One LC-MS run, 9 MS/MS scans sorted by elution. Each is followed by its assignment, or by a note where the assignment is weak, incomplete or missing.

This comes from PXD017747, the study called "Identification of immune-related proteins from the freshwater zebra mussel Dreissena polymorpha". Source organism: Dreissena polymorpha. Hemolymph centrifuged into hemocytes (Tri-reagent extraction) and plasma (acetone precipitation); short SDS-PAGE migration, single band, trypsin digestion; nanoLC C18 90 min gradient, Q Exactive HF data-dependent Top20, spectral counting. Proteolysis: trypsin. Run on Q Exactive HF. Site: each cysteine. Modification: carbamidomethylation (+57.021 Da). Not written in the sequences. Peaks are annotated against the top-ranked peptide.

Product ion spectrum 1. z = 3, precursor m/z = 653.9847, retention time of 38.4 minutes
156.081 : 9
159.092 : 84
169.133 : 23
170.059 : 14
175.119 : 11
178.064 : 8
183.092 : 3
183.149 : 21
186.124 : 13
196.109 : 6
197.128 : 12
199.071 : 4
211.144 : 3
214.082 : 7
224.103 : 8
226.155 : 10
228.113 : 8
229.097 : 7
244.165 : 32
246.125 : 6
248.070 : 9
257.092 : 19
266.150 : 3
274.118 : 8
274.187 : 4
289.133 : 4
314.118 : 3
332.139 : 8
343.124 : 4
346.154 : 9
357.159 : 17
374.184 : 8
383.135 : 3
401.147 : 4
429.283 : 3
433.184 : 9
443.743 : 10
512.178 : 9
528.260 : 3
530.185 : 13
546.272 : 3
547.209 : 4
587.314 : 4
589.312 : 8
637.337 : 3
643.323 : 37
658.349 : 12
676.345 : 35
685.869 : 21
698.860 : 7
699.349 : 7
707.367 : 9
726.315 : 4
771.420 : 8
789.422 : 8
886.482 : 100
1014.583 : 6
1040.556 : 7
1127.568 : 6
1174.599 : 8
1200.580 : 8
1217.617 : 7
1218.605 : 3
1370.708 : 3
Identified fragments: no ion series assigned
Rank 1: none found
Observed mass: 1958.932 Da

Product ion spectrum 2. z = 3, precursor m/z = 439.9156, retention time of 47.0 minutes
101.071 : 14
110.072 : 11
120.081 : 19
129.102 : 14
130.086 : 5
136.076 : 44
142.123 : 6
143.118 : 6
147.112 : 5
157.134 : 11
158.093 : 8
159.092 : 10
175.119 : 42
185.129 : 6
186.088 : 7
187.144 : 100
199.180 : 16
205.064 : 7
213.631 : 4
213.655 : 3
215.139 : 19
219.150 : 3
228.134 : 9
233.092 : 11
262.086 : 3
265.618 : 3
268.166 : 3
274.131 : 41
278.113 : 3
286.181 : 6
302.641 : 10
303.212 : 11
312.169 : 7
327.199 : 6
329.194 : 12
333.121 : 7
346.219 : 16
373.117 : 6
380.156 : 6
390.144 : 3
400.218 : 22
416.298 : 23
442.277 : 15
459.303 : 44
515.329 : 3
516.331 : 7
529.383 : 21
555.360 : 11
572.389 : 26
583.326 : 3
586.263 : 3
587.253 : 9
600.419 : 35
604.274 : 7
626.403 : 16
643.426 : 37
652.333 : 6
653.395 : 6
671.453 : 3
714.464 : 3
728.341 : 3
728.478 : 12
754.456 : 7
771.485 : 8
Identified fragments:
m/z 187.144: a2
m/z 459.303: y3
m/z 175.119: y1
m/z 643.426: y5
m/z 572.389: y4
m/z 400.218: b4
m/z 215.139: b2
m/z 346.219: y2
m/z 626.403: y5-NH3
m/z 442.277: y3-NH3
m/z 329.194: y2-NH3
m/z 555.360: y4-NH3
m/z 157.134: internal-IA-CO
m/z 587.253: b6-NH3
m/z 771.485: y7
m/z 158.093: y1-NH3
m/z 333.121: internal-ANM(ox)
m/z 205.064: internal-M(ox)G
m/z 604.274: b6
m/z 186.088: internal-AN
m/z 754.456: y7-NH3
m/z 185.129: internal-IA
m/z 262.086: internal-NM(ox)
m/z 586.263: b6-H2O
m/z 390.144: internal-ANM(ox)G
m/z 714.464: y6
m/z 268.166: b3-H2O
m/z 728.341: b8-H2O
Rank 1: TIANM(ox)GAALIK(carb)R (confidence 0.90)
Share of listed intensity explained: 53%; Backbone bonds with an ion: 9 of 11; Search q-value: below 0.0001; Observed mass: 1316.725 Da; Order not shown by the fragments: T1-I2, A3-N4

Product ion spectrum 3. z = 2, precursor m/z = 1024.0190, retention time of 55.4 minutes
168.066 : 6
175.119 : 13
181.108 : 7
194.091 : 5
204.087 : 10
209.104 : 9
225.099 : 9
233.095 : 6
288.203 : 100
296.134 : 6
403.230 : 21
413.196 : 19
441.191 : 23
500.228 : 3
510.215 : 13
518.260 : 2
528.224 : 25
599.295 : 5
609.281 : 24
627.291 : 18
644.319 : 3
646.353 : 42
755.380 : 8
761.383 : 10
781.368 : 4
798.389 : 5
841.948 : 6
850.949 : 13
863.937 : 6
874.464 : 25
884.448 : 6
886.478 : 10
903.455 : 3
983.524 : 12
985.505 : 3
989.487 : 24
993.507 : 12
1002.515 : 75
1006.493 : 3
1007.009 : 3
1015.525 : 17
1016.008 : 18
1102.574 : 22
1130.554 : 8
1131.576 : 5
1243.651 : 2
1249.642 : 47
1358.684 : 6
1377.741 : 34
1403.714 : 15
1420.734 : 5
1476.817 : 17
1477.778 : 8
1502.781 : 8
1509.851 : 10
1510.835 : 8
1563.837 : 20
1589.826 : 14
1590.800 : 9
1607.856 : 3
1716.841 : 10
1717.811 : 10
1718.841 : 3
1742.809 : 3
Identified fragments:
m/z 288.203: y2
m/z 1249.642: y10
m/z 646.353: y5
m/z 874.464: y7
m/z 528.224: b5
m/z 989.487: y8
m/z 609.281: b6-H2O
m/z 441.191: b4
m/z 1102.574: y9
m/z 403.230: y3
m/z 413.196: a4
m/z 627.291: b6
m/z 1403.714: y11-NH3
m/z 1589.826: y13-NH3
m/z 175.119: y1
m/z 510.215: b5-H2O
m/z 761.383: y6
m/z 209.104: internal-AH
m/z 225.099: internal-HS
m/z 1502.781: y12-NH3
m/z 181.108: internal-AH-CO
m/z 863.937: y14-NH3++
m/z 233.095: b2
m/z 296.134: internal-AHS
m/z 1420.734: y11
m/z 798.389: b7
m/z 599.295: a6
m/z 781.368: b7-NH3
m/z 1742.809: b15-NH3
m/z 500.228: a5
m/z 518.260: y4
Rank 1: TMAHSVK(carb)FIDIDKDDLR (confidence 0.90)
Share of listed intensity explained: 59%; Backbone bonds with an ion: 14 of 16; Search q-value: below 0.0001; Observed mass: 2046.023 Da; Order not shown by the fragments: T1-M2, A3-H4

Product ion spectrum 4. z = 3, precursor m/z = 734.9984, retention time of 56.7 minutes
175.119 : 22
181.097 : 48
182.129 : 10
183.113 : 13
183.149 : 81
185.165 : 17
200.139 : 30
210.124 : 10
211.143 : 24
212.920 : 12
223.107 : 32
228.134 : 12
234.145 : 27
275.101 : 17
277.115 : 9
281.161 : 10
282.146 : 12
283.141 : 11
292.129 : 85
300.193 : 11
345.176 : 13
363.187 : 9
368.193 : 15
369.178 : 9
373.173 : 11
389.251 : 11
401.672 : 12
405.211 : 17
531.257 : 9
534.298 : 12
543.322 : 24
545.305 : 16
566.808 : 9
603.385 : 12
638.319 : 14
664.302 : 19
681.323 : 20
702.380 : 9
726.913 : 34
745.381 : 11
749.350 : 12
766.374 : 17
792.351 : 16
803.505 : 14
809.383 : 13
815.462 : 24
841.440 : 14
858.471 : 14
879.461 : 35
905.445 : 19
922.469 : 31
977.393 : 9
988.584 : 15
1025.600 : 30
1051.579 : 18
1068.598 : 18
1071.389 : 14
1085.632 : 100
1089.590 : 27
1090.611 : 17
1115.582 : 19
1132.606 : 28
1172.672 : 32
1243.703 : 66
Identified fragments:
m/z 292.129: b2
m/z 922.469: y7
m/z 1132.606: y9
m/z 234.145: y2
m/z 681.323: y5
m/z 664.302: b6
m/z 1115.582: y9-NH3
m/z 905.445: y7-NH3
m/z 405.211: b3
m/z 275.101: b2-NH3
m/z 792.351: y6-NH3
m/z 1071.389: b9
m/z 858.471: y7-CH4SO
m/z 809.383: y6
m/z 345.176: y3-H2O
m/z 534.298: y4
m/z 745.381: y6-CH4SO
m/z 373.173: internal-LGSD
m/z 363.187: y3
m/z 566.808: y9++
m/z 531.257: b5-H2O
Rank 1: YQLGSDCSCPILQM(ox)K(carb)ESK (confidence 0.90)
Share of listed intensity explained: 30%; Backbone bonds with an ion: 10 of 17; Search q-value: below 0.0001; Observed mass: 2201.973 Da; Order not shown by the fragments: Y1-Q2, G4-D6, C7-C9, P10-I11, S17-K18

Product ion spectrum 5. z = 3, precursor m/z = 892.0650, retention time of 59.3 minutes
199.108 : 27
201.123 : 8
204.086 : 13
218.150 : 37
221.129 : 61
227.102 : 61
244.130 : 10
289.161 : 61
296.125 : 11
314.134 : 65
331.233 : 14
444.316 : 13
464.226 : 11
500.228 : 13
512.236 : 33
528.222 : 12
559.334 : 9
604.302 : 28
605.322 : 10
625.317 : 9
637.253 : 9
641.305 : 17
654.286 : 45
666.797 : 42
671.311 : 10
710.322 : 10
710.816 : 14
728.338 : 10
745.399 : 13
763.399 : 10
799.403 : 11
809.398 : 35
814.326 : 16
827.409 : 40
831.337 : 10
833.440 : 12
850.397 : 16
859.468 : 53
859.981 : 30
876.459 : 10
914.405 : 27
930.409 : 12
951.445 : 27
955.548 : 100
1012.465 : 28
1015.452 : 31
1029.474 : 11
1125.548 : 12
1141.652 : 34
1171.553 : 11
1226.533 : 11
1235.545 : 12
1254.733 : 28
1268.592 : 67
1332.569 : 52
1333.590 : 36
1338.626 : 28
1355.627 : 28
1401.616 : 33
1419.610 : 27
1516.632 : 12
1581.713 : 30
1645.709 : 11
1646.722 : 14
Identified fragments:
m/z 1268.592: y12-CH4SO
m/z 314.134: internal-PES
m/z 289.161: y3
m/z 1332.569: y12
m/z 654.286: b5-NH3
m/z 666.797: y12++
m/z 1401.616: y13-H2O
m/z 1015.452: y9
m/z 1581.713: y15-CH4SO
m/z 604.302: y6
m/z 1355.627: y13-CH4SO
m/z 1012.465: b8-NH3
m/z 914.405: y8
m/z 1419.610: y13
m/z 951.445: y9-CH4SO
m/z 814.326: b6-NH3
m/z 850.397: y8-CH4SO
m/z 1646.722: y15 isotope
m/z 1235.545: y11
m/z 930.409: b7
m/z 1645.709: y15
m/z 296.125: internal-PES-H2O
m/z 1029.474: b8
m/z 710.322: y13++
m/z 671.311: b5
m/z 831.337: b6
Rank 1: QEQNK(carb)CVVPESPGYTYM(ox)SLDGGR (confidence 0.85)
Share of listed intensity explained: 45%; Backbone bonds with an ion: 11 of 22; Observed mass: 2673.173 Da; Order not shown by the fragments: Q1-K5, P9-E10, G13-Y14, Y16-M17, S18-D20, G21-R23

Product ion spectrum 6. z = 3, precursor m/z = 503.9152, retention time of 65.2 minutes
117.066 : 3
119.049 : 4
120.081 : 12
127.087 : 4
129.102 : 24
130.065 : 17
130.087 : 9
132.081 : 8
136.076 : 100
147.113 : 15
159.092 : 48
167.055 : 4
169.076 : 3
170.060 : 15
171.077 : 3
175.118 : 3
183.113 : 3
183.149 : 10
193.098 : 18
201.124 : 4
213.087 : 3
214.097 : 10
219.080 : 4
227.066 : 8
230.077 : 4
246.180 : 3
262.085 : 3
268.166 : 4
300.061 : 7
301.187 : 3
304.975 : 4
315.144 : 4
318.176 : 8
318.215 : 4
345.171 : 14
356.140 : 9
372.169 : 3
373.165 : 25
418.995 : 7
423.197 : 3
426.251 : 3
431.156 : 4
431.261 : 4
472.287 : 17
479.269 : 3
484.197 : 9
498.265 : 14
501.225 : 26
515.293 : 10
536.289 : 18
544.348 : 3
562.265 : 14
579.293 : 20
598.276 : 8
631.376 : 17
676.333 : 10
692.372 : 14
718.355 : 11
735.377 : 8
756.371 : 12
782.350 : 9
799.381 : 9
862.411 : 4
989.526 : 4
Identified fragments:
m/z 136.076: imm. Y
m/z 159.092: imm. W
m/z 501.225: b3
m/z 373.165: b2
m/z 129.102: y1-H2O
m/z 579.293: y5
m/z 147.113: y1
m/z 562.265: y5-NH3
m/z 345.171: a2
m/z 515.293: y5-CH4SO
m/z 484.197: b3-NH3
m/z 782.350: y7-NH3
m/z 130.087: y1-NH3
m/z 799.381: y7
m/z 598.276: b4
m/z 735.377: y7-CH4SO
m/z 268.166: internal-PLG
m/z 315.144: internal-WQ
m/z 318.215: y2
m/z 262.085: internal-GGM(ox)
m/z 301.187: y2-NH3
Rank 1: WWQPLGYGGM(ox)K(carb)K (confidence 0.90)
Share of listed intensity explained: 53%; Backbone bonds with an ion: 7 of 11; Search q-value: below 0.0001; Observed mass: 1508.724 Da; Order not shown by the fragments: G6-Y7, G8-M10

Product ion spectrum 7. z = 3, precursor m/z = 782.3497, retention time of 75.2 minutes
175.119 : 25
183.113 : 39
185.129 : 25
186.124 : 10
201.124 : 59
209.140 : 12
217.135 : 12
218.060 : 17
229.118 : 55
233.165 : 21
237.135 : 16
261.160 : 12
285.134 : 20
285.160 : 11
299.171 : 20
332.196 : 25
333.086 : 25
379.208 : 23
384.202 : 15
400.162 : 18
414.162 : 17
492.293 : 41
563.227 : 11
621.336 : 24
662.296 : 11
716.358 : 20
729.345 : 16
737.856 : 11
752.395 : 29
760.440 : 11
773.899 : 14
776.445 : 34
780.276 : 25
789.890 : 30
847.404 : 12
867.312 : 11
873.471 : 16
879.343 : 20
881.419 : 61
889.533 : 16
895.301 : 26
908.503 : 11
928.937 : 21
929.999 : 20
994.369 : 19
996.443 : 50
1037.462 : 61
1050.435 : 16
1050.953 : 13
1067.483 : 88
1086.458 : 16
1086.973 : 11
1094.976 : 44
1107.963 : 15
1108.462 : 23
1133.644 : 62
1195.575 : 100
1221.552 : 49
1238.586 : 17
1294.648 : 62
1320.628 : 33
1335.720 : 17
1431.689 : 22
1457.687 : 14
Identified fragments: no ion series assigned
Rank 1: unknown
Observed mass: 2344.027 Da

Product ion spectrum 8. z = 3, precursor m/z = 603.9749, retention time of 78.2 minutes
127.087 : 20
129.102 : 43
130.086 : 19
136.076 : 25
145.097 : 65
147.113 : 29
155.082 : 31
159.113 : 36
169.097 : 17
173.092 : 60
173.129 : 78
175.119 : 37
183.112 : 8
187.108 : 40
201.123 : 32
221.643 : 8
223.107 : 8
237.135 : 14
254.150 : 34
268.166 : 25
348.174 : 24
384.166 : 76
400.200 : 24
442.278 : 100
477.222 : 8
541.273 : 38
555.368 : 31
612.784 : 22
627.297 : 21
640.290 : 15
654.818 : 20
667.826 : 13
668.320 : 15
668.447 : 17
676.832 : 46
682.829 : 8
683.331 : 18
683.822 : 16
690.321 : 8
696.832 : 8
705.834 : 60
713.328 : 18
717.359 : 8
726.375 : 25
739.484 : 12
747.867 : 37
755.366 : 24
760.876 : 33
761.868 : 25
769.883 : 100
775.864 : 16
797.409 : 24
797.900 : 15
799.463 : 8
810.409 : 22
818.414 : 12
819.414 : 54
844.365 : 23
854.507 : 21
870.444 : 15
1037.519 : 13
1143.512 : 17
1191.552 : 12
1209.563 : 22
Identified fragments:
m/z 769.883: y15++
m/z 145.097: a2
m/z 173.092: b2
m/z 819.414: y16++
m/z 676.832: y13++
m/z 129.102: y1-H2O
m/z 254.150: b3-H2O
m/z 760.876: y15-H2O++
m/z 155.082: b2-H2O
m/z 147.113: y1
m/z 726.375: y14++
m/z 810.409: y16-H2O++
m/z 627.297: y12++
m/z 130.086: y1-NH3
m/z 668.320: y13-NH3++
m/z 667.826: y13-H2O++
m/z 717.359: y14-H2O++
m/z 799.463: y8
Rank 1: ATVSVVGDIMGPTLGNLK, carrying a calcium ion in place of two protons (+37.947 Da) at an undetermined site (confidence 0.40)
Observed mass: 1808.903 Da

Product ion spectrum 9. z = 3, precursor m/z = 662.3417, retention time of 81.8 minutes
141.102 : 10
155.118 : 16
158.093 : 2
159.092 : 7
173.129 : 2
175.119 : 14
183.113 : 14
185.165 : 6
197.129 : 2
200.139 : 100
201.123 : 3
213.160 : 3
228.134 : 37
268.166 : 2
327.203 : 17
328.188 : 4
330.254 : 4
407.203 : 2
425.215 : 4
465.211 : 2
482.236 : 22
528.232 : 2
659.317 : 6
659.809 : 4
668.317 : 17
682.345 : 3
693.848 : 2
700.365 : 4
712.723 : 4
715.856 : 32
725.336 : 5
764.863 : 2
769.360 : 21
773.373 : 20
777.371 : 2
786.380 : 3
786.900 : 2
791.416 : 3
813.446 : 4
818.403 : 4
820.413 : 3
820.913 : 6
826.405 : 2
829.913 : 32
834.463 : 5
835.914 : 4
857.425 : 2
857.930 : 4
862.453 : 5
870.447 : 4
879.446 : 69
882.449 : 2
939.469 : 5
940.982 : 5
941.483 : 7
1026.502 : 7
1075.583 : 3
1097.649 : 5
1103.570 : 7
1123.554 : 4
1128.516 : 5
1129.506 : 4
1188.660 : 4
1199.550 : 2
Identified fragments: no ion series assigned
Rank 1: no confident match
Observed mass: 1984.003 Da